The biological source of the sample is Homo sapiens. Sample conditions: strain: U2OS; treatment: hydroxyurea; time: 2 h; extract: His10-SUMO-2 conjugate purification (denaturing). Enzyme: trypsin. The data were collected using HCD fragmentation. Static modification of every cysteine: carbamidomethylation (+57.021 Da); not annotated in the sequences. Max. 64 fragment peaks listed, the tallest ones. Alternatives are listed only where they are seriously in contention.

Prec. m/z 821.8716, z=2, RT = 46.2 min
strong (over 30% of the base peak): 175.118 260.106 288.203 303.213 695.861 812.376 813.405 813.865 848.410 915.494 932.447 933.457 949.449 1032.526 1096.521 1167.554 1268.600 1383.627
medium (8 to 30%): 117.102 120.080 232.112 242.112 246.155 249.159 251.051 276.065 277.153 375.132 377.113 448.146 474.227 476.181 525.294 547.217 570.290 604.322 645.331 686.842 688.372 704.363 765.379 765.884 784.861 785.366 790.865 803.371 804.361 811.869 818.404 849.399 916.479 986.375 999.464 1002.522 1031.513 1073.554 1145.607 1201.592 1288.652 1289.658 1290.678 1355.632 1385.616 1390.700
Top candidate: VCDTAFTCNSQLAR
Probability: 0.99
Other contenders: none
Modifications: only the fixed ones
Chemical formula: C66H107N21O24S2
Theoretical neutral mass: 1641.7239 Da
Share of listed intensity explained: 38%
Bonds covered: 9 of 13
Organism: Homo sapiens
Residues whose order the peaks leave open: V1-C2, N9-L12
Marked peaks:
949.449 y8
1096.521 y9
260.106 b2
1383.627 y12
1167.554 y10
848.410 y7
1268.600 y11
175.118 y1
375.132 b3
547.217 b5
232.112 a2
476.181 b4
120.080 immonium F
246.155 y2
448.146 internal-CDTA
688.372 y6
377.113 internal-CDT